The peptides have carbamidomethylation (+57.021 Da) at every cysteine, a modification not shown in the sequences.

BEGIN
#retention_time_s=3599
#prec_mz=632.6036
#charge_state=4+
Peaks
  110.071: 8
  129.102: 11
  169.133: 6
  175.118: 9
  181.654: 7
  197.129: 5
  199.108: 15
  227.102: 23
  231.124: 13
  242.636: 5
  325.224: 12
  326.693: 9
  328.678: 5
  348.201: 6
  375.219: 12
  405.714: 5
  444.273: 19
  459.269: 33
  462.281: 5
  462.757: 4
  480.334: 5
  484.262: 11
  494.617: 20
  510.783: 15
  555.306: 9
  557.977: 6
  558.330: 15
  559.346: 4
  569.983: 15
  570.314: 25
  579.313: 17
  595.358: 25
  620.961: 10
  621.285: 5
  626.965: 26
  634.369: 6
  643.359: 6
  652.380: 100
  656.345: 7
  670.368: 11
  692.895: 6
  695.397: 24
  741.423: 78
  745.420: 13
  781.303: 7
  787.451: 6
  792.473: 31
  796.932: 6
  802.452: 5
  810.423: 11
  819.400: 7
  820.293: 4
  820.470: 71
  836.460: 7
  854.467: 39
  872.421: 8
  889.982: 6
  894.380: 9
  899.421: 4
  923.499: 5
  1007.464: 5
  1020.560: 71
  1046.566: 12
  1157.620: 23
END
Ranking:
* RPLIDGPAPEPVKHPIDHVGVQR: 99%
Mods: none
Chemical formula: C113H183N35O31
Monoisotopic mass: 2526.3819 Da
Precursor error: +1.3 ppm
Share of listed intensity explained: 78%
Cleavages seen: 15 of 22
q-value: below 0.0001
Measured neutral mass: 2526.385 Da
Residues whose order the peaks leave open: R1-I4, P9-E10, H18-V19, G20-Q22
Annotated peaks: 652.380 is b6; 741.423 is y13++; 820.470 is b8; 1020.560 is y9; 854.467 is y15++; 459.269 is y4; 792.473 is a8; 570.314 is y15+++ isotope; 595.358 is b5; 695.397 is y6; 1157.620 is y10; 227.102 is internal-PE; 494.617 is y13+++; 579.313 is y10++; 199.108 is internal-PE-CO; 510.783 is y9++; 569.983 is y15+++; 745.420 is b14-H2O++; 1046.566 is b10; 375.219 is b7++; 325.224 is internal-PVK; 810.423 is y7; 175.118 is y1; 326.693 is b6++; 110.071 is imm. H; 796.932 is y14-H2O++; 643.359 is y11++; 889.982 is y16++; 634.369 is b6-H2O; 348.201 is y6++; 692.895 is y12++; 169.133 is internal-PV-CO; 405.714 is y7++; 923.499 is y8; 462.281 is internal-PVKH; 197.129 is internal-PV; 802.452 is b8-H2O; 480.334 is b4

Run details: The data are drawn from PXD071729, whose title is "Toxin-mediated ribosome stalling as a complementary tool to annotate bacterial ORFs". organism=Mycobacterium tuberculosis H37Rv. Digestion: trypsin. What were the spectra measured on? Orbitrap Eclipse.